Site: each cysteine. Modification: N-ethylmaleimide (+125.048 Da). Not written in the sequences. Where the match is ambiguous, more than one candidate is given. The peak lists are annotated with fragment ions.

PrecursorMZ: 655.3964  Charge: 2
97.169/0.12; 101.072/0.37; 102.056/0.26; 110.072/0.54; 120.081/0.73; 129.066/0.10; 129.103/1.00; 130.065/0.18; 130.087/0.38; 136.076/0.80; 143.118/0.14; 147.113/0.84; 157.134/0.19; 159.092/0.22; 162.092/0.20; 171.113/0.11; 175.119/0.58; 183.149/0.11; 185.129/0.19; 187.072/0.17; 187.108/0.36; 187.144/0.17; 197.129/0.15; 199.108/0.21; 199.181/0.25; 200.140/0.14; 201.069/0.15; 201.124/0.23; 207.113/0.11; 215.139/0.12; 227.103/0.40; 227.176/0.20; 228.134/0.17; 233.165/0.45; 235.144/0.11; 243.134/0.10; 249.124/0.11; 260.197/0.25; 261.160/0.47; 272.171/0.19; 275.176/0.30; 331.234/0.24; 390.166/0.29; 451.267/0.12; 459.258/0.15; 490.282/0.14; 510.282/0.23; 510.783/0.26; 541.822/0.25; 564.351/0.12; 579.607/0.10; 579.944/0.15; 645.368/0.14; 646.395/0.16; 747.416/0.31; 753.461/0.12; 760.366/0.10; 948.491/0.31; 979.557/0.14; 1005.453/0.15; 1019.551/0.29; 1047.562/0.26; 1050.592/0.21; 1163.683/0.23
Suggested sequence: unassigned
Precursor neutral mass: 1308.778 Da

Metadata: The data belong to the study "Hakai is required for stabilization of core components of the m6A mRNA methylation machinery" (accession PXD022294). Species: Drosophila melanogaster. Conditions of this sample: strain: S2R+; material: cells; genotype: control knockdown (lacZ dsRNA). Protease for the digest: trypsin. Fragmentation was carried out by HCD, with Q Exactive Plus as the instrument.